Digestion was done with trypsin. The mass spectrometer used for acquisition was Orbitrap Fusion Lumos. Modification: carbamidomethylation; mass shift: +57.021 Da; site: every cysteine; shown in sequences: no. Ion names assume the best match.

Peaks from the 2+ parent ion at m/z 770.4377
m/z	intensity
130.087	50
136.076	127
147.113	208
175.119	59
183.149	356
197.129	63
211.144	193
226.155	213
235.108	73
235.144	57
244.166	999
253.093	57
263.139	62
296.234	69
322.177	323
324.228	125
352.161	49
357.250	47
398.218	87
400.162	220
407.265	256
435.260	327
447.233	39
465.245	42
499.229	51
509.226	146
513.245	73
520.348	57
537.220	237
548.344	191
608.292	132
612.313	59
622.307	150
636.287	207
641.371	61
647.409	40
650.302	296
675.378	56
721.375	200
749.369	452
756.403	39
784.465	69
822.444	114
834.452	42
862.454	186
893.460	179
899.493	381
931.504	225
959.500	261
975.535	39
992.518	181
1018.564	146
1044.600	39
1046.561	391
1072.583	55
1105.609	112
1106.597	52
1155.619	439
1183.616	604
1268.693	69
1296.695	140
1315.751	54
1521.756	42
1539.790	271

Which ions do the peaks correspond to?
y1 at 147.113, y2 at 244.166, y3 at 357.250, y5 at 641.371, y6 at 756.403, y7 at 893.460, y7++ at 447.233, y8 at 992.518, y9 at 1105.609, y11 at 1315.751, b3 at 322.177, b4 at 435.260, b5 at 548.344, b6 at 647.409, b7 at 784.465, b8 at 899.493, b9 at 1046.561, b10 at 1183.616, b11 at 1296.695, y1-NH3 at 130.087, y2-H2O at 226.155, a2 at 197.129, a4 at 407.265, a5 at 520.348, a9 at 1018.564, a10 at 1155.619, int IP-CO at 183.149, int IP at 211.144, int HD at 253.093, int IPI at 324.228, int VHD at 352.161, int FHI at 398.218, int HDF at 400.162, int IVHD at 465.245, int VHDF at 499.229, int DFHI at 513.245, int HDFH at 537.220, int PIIVHD at 675.378

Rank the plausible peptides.
(-17.03)-QIPIIVHDFHIPK
Assignment confidence: 99%

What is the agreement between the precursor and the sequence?
Referenced to the computed m/z of 770.4377, the error is -0.1 ppm.

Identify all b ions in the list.
b3, b4, b5, b6, b7, b8, b9, b10 and b11.